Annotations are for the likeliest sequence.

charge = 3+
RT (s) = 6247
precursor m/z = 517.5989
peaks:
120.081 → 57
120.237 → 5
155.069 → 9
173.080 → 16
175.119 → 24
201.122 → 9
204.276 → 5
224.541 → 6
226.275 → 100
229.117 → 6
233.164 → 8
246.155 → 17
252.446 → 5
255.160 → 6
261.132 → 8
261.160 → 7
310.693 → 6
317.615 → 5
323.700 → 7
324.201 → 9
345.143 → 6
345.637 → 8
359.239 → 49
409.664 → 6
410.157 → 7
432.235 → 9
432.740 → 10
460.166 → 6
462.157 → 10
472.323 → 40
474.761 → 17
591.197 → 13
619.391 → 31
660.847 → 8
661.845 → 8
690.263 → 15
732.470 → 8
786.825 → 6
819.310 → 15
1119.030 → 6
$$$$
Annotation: Imm-F (120.08) | y3 (359.24) | y4 (472.32) | y5 (619.39) | y1 (175.12) | y2 (246.16) | b7 (690.26) | b8 (819.31) | internal-PGAPD[Cation:Al]E (591.20) | internal-PGAPD[Cation:Al] (462.16) | a2 (201.12) | internal-LF-CO (233.16) | y12(2+) (661.85) | y6 (732.47) | internal-LF (261.16) | b2 (229.12)
Top hit: LDPGAPDELFILAR, carrying an aluminium ion in place of three protons (+23.958 Da) at an undetermined site [highly likely]
Protein match: Uncharacterized protein (CHLRE_08g358549v5, A0A2K3DG74)
Protein's organism: Chlamydomonas reinhardtii

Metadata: Species in the dataset: Synechocystis sp. PCC 6803 and Chlamydomonas reinhardtii. Experimental condition: extract: co-immunoprecipitation eluate, in-gel trypsin digest. Peptides were produced with trypsin as the protease. Spectra were acquired by HCD fragmentation.